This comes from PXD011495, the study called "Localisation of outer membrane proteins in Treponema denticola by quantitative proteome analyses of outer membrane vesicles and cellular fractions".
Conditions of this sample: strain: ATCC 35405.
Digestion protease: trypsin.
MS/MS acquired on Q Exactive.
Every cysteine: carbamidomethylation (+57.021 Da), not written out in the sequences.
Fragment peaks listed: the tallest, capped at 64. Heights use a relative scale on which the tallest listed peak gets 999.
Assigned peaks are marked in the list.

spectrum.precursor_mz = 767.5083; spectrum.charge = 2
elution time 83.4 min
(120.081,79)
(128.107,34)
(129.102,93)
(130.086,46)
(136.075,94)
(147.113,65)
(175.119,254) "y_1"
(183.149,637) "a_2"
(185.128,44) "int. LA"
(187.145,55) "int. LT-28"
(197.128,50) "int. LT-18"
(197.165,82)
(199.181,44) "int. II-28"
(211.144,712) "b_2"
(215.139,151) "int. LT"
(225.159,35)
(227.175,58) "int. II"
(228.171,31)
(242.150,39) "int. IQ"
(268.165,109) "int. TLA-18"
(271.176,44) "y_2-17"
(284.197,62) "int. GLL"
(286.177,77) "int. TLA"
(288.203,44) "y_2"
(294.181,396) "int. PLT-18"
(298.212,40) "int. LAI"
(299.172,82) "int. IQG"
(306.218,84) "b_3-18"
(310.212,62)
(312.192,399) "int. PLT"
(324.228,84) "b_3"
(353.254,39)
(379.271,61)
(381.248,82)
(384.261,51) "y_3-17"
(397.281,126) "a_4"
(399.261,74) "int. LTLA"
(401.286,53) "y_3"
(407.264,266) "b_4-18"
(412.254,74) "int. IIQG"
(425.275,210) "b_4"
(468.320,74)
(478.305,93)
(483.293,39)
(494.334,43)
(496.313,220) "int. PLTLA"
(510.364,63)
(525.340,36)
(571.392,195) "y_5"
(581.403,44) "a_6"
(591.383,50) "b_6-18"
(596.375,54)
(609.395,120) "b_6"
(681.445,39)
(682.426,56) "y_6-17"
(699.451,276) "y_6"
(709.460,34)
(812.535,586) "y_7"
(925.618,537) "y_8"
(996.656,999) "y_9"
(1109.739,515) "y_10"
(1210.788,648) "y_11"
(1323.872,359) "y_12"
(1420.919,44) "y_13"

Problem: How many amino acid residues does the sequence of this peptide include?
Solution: Its length is 14 residues.

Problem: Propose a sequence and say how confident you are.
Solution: LPLTLAIIQGLLIR, almost certain, 99%

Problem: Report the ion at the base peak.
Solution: Peak at m/z 996.656, assigned y_9: the last 9 residues (AIIQGLLIR), charge 1+.